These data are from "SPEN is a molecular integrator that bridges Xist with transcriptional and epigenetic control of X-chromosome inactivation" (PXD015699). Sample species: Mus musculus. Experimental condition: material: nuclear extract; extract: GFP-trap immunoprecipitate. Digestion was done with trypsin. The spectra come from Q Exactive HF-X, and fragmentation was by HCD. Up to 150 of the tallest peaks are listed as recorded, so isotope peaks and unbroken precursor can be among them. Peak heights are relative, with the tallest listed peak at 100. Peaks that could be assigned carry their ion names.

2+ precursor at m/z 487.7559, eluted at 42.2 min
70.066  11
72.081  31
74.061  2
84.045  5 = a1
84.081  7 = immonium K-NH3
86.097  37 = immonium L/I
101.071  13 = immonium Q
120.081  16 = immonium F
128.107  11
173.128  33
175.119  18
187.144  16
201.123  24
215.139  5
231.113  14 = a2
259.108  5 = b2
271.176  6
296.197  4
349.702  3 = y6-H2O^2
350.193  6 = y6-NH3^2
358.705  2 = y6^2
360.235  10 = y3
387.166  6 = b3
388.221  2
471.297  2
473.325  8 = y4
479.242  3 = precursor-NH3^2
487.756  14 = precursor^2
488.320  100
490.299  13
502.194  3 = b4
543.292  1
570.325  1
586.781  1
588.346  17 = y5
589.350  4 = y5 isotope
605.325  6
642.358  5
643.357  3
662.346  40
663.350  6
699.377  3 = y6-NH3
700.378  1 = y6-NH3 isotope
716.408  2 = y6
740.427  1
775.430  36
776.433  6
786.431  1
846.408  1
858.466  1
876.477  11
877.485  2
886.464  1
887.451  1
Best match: (pyro)-QFQDLGRK 0.98
Modified residues: cyclisation to pyroglutamate on the N-terminus; Elemental formula: C43H67N13O13; Theoretical neutral mass: 973.4981 Da; Precursor error: -0.9 ppm; Explained intensity: 31%; Bond coverage: 4 of 7; Protein: Probable ATP-dependent RNA helicase DDX23 (Ddx23, D3Z0M9); Location: 196-203; Species: Mus musculus; Order not fixed by the main ion series: Q1-F2, G6-K8
Probable second peptide in the scan: VTLGDTLTR/2 at m/z 488.28, with y1 175.119, b2 201.123, y4 490.299, y5 605.325, y6 662.346, y7 775.430, y8 876.477